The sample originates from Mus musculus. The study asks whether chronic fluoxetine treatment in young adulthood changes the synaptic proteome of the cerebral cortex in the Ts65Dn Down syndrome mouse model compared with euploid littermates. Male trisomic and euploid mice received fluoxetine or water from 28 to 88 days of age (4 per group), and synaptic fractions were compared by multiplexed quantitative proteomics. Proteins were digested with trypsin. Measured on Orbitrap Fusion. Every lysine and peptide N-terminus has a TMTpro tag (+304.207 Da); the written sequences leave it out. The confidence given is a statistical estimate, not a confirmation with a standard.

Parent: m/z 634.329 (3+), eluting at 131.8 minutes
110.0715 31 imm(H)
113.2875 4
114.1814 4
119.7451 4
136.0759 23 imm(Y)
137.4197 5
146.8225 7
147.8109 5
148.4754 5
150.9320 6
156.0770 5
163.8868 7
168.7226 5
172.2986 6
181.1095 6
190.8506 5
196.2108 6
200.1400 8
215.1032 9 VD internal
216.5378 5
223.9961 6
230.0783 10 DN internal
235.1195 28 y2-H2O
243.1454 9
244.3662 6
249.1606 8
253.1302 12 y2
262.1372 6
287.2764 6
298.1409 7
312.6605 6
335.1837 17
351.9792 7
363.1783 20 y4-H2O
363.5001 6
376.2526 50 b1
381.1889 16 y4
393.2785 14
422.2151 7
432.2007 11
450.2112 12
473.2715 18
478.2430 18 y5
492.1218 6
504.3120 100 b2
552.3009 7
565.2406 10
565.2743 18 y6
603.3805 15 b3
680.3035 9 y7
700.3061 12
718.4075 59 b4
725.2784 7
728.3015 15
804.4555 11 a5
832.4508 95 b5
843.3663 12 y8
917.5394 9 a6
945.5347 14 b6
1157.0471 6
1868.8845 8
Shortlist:
1) AQVDNLLYDSPGAHP, confident
PTMs: only the fixed ones
Bond coverage: 12 of 14
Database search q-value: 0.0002
Source protein: Spermatogenesis-associated protein 2-like protein (Spata2l, Q8BNN1)
Residues: 412-426
Taxon: Mus musculus
Precursor neutral mass: 1899.965 Da